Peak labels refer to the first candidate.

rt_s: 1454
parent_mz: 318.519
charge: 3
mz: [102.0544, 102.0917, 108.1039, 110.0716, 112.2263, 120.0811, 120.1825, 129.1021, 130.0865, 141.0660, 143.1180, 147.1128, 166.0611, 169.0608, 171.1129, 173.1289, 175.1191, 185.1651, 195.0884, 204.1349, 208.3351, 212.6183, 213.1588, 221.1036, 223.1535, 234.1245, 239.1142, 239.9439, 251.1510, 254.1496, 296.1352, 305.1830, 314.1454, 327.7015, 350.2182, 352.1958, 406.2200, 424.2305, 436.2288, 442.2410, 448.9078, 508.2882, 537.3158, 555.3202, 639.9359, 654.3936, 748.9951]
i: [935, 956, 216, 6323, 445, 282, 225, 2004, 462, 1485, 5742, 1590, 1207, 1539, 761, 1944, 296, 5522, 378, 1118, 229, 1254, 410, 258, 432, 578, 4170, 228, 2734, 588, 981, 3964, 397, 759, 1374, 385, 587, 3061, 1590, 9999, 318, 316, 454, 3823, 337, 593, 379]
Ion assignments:
y1+ +K 147.1128
y2+ +G 204.1349
y3+ +T 305.1830
y4+ +H 442.2410
y5+ +I 555.3202
y6+ +V 654.3936
y6++ 327.7015
y1-H2O+ 129.1021
y1-NH3+ 130.0865
y4-H2O+ 424.2305
y4-H2O++ 212.6183
y5-H2O+ 537.3158
b2-H2O+ 169.0608
a1+ 102.0544
int(GI-CO) 143.1180
int(GI) 171.1129
int(IV-CO) 185.1651
int(IV) 213.1588
int(HT-H2O) 221.1036
int(IH-CO) 223.1535
int(HT) 239.1142
int(IH) 251.1510
int(HTG) 296.1352
int(VIH) 350.2182
int(IHT) 352.1958
imm(H) 110.0716
Rank 1: EGIVIHTGK - 99%
Molecular formula: C42H72N12O13; Calculated monoisotopic mass: 952.5342 Da; Matched intensity: 82%; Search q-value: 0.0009; Precursor neutral mass: 952.535 Da

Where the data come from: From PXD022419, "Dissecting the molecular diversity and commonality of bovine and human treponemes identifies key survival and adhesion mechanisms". Sample conditions: organism: Treponema pedis; material: cell pellet. The sample was digested using trypsin. Mass spectrometer: Q Exactive.